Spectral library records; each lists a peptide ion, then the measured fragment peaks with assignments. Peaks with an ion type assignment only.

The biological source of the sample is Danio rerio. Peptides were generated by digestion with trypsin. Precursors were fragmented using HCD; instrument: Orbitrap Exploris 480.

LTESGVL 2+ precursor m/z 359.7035
(187.1443,22) [a2]
(197.1288,10) [b2-H2O]
(213.1583,2) [y2-H2O]
(215.1394,14) [b2]
(318.1281,2) [internal TES]
(431.2145,5) [b4]
(504.2671,35) [y5]
(587.3053,6) [b6]
(605.3148,100) [y6]
Confidence in the match: 0.85

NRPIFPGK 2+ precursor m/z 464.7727
(120.0808,28) [imm(F)]
(129.1024,37) [y1-H2O]
(130.0862,20) [y1-NH3]
(147.1129,29) [y1]
(186.1242,6) [y2-H2O]
(204.1347,20) [y2]
(254.1236,11) [b2-NH3]
(271.1529,13) [b2]
(283.1770,5) [y3-H2O]
(301.1873,61) [y3]
(448.2546,9) [y4]
(453.2950,9) [a4]
(456.2566,7) [precursor-NH3^2]
(481.2896,32) [b4]
(600.3647,48) [a5]
(611.3302,5) [b5-NH3]
(628.3577,100) [b5]
(658.3926,9) [y6]
(754.4382,8) [a7]
(782.4330,24) [b7]
Confidence in the match: 0.99

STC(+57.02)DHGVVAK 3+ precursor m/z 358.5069
(110.0713,54) [imm(H)]
(129.1024,100) [y1-H2O]
(130.0863,53) [y1-NH3]
(133.0430,16) [imm(C(cam))]
(147.1129,65) [y1]
(161.0921,36) [a2]
(171.0772,5) [b2-H2O]
(189.0870,18) [b2]
(200.1401,12) [y2-H2O]
(218.1502,44) [y2]
(225.0996,5) [internal DH-CO]
(253.0941,6) [internal DH]
(256.1674,6) [internal GVV]
(294.1572,5) [internal HGV]
(305.6873,15) [y6^2]
(310.1140,5) [internal DHG]
(317.2176,14) [y3]
(363.2025,12) [y7^2]
(393.2249,6) [internal HGVV]
(409.1839,8) [internal DHGV]
(413.1245,7) [internal C(+57.02)DH]
(434.2102,7) [y8-H2O^2]
(434.7062,11) [y8-NH3^2]
(443.2171,43) [y8^2]
(470.1436,14) [internal C(+57.02)DHG]
(473.3077,24) [y5]
(493.7411,20) [y9^2]
(514.1727,5) [internal TC(+57.02)DH]
(610.3680,15) [y6]
(725.3969,14) [y7]
Confidence in the match: 0.99